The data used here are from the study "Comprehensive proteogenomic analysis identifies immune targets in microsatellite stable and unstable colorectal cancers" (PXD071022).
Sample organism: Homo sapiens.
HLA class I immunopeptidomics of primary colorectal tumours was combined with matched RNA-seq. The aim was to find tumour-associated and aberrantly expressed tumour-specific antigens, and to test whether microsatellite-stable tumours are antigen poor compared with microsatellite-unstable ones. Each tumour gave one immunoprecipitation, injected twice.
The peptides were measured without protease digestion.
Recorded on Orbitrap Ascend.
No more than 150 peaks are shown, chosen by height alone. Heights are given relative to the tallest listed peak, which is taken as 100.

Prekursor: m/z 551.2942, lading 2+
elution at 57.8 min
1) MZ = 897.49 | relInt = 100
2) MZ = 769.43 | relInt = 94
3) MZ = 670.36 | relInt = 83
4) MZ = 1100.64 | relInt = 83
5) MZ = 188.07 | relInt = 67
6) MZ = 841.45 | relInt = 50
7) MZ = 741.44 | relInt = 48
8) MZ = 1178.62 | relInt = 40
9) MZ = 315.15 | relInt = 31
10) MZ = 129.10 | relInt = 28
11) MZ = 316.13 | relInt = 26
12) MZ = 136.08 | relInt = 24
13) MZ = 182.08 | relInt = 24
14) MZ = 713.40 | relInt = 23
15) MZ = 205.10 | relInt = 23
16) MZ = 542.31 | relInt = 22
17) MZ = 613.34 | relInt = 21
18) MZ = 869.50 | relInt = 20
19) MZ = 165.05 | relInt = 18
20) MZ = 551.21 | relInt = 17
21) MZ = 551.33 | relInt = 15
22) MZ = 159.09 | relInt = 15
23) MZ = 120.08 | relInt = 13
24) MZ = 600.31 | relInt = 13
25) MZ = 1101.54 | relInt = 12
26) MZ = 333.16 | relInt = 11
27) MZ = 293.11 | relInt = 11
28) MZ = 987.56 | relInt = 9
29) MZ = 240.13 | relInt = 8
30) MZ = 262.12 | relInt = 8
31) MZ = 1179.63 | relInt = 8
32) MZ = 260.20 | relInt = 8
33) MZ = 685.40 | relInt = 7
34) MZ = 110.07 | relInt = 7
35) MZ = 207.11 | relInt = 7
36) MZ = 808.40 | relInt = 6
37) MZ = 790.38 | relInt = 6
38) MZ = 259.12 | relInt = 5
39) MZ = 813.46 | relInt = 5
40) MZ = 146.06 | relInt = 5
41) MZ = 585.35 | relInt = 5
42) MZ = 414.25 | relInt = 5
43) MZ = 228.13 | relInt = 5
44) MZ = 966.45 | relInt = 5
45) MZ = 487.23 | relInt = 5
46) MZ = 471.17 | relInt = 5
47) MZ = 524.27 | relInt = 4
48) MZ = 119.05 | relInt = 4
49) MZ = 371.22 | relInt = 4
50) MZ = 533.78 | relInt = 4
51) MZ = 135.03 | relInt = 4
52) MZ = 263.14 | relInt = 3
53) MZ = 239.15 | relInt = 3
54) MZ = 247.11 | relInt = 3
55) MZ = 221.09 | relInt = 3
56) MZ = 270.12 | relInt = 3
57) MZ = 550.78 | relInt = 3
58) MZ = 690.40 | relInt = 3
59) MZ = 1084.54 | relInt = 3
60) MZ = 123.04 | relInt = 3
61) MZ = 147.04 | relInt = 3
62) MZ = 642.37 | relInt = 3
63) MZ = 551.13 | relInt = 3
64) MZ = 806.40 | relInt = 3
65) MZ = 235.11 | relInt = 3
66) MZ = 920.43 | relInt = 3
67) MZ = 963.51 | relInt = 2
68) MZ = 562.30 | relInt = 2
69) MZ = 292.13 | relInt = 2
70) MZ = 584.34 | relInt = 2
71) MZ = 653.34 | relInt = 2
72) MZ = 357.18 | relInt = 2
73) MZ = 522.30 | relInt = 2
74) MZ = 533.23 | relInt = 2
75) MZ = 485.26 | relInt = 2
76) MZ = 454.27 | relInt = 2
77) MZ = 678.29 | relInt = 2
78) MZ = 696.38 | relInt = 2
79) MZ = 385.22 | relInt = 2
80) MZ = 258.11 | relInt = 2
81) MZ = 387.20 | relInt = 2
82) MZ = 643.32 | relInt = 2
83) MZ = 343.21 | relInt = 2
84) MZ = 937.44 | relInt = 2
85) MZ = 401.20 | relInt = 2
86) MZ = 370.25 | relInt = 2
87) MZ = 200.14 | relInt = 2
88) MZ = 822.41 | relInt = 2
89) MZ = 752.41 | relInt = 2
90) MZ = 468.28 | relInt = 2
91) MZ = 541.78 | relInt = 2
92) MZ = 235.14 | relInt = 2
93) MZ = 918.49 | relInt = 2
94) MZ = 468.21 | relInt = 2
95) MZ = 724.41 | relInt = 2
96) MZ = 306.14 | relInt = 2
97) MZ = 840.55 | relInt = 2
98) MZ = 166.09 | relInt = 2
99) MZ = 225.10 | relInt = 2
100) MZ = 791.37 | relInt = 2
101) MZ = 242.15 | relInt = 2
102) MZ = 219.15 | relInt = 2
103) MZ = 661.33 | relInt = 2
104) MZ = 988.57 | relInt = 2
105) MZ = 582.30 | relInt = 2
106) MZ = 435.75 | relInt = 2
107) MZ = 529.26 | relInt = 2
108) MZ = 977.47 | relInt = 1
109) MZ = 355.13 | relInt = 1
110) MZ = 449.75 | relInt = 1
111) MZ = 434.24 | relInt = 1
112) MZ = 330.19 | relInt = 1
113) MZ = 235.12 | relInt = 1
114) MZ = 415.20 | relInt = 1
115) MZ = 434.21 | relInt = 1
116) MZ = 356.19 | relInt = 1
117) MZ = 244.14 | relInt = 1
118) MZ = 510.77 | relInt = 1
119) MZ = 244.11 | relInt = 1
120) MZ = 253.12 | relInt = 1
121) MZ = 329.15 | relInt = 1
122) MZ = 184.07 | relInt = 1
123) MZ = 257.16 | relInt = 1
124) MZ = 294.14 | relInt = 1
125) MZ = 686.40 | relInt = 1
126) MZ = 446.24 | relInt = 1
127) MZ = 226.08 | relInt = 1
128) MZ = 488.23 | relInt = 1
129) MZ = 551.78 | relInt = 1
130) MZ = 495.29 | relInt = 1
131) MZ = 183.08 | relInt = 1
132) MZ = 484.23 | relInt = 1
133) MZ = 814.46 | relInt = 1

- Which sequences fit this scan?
  RSVAQAGVQW, secure

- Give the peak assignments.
  W immonium: 159.09
y1: 205.10
internal AGV: 228.13
b2: 244.14
b5-NH3²⁺: 263.14
y2-H2O: 315.15
y2-NH3: 316.13
y2: 333.16
b3: 343.21
internal QAGV: 356.19
b8²⁺: 385.22
b4: 414.25
y3-NH3: 415.20
b5: 542.31
a6: 585.35
b6: 613.34
a7: 642.37
b7-NH3: 653.34
b7: 670.36
a8: 741.44
b8-NH3: 752.41
b8: 769.43
a9: 869.50
b9: 897.49

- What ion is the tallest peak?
  What appears at m/z 897.49 is b9, namely the first 9 residues (RSVAQAGVQ), charge 1+.

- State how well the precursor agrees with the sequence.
  A theoretical m/z of 551.2936 puts the error at +1.0 ppm.

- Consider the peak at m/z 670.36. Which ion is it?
  m/z 670.36 is b7: the first 7 residues (RSVAQAG), charge 1+.